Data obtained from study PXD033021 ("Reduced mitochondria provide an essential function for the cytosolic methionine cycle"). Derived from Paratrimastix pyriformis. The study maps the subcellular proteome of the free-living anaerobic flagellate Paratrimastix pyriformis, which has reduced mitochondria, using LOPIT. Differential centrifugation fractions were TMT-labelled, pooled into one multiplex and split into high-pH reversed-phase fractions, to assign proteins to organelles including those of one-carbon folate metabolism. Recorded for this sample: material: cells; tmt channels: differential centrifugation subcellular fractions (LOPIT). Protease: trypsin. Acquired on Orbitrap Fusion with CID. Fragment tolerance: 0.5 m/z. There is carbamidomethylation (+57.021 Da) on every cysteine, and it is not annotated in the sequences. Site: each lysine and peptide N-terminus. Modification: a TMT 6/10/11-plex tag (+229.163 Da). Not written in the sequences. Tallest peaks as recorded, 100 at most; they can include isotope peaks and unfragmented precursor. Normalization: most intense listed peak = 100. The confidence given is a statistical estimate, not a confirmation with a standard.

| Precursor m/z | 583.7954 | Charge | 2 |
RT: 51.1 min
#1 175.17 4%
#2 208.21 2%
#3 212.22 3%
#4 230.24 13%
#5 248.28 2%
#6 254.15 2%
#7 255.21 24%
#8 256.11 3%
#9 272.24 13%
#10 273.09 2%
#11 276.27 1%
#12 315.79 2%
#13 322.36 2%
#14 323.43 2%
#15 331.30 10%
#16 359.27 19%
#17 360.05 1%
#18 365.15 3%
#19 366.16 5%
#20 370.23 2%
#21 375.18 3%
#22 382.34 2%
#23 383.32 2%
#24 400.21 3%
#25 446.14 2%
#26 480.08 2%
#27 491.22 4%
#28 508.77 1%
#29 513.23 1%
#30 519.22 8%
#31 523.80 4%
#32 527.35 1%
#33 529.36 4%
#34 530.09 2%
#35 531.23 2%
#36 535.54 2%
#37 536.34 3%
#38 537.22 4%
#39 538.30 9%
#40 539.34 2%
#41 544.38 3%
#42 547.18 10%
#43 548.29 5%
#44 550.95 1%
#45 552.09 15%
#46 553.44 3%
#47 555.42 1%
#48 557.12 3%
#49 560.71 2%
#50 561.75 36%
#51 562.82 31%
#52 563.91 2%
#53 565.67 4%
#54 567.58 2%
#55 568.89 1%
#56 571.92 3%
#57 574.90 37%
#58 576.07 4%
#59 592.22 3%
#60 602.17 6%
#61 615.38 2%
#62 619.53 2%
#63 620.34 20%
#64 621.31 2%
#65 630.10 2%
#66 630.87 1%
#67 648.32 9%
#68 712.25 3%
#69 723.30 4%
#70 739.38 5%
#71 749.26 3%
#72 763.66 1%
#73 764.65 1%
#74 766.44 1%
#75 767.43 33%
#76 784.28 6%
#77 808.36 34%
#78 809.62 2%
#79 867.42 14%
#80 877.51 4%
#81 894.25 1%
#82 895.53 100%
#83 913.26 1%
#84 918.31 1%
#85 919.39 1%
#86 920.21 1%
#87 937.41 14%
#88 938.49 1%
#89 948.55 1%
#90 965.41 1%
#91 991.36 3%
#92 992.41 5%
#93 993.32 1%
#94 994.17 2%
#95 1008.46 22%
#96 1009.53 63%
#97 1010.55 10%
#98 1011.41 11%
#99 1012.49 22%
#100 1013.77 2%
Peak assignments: [(175.17, "y(1)"), (255.21, "y(2)-NH3"), (272.24, "y(2)"), (331.30, "a(1)"), (359.27, "b(1)"), (400.21, "y(3)"), (491.22, "a(2)"), (519.22, "b(2)"), (529.36, "y(4)-H2O"), (547.18, "y(4)"), (548.29, "y(4) isotope"), (574.90, "prec-H2O++"), (592.22, "a(3)"), (602.17, "b(3)-H2O"), (620.34, "b(3)"), (621.31, "b(3) isotope"), (648.32, "y(5)"), (739.38, "a(4)"), (749.26, "b(4)-H2O"), (767.43, "b(4)"), (808.36, "y(6)"), (867.42, "a(5)"), (877.51, "b(5)-H2O"), (895.53, "b(5)"), (992.41, "b(6)"), (993.32, "b(6) isotope")]
Suggested sequence: ECTFQPR
Confidence in the match: 99%
PTMs: only the fixed ones
Calculated mass: 1165.5753 Da
Matched intensity: 50%
Source protein: Uncharacterized protein (PAPYR_11747, A0ABQ8U8M4)
Organism: Paratrimastix pyriformis
Observed mass: 1165.576 Da
Residues whose order the peaks leave open: none